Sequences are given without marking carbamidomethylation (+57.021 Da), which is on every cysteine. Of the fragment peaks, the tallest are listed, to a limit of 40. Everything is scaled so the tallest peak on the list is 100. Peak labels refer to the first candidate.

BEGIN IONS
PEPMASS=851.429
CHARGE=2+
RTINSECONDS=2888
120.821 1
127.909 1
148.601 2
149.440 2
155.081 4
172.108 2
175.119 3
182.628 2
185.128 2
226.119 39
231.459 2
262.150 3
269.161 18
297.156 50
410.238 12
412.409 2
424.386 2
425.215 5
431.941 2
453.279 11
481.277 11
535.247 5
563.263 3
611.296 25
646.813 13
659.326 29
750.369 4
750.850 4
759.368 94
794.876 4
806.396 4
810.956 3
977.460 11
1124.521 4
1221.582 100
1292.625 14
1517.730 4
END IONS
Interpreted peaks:
| m/z | ion |
|---|---|
| 175.119 | y1 |
| 262.150 | y2 |
| 425.215 | y3 |
| 659.326 | y5 |
| 806.396 | y6 |
| 977.460 | y8 |
| 1124.521 | y9 |
| 1221.582 | y10 |
| 611.296 | y10²⁺ |
| 1292.625 | y11 |
| 646.813 | y11²⁺ |
| 1517.730 | y14 |
| 759.368 | y14²⁺ |
| 185.128 | b2 |
| 410.238 | b5 |
| 481.277 | b6 |
| 750.369 | y14-H2O²⁺ |
| 750.850 | y14-NH3²⁺ |
| 453.279 | a6 |
| 155.081 | internal-PG |
| 226.119 | internal-APG |
| 297.156 | internal-APGA |
| 563.263 | internal-PFGNF |
Likeliest peptide: LAPGAAPFGNFPHYSR
Certainty: 99%
Close rivals: none found
Theoretical neutral mass: 1700.8423 Da
Protein: RNA 5'-monophosphate methyltransferase (BCDIN3D, Q7Z5W3)
Location: 24-39
Taxon: Homo sapiens
Precursor neutral mass: 1700.843 Da
Order taken from the database: L1-A2, P3-A5, G9-N10, P12-H13

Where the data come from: organism=Homo sapiens. MS/MS fragmentation: HCD.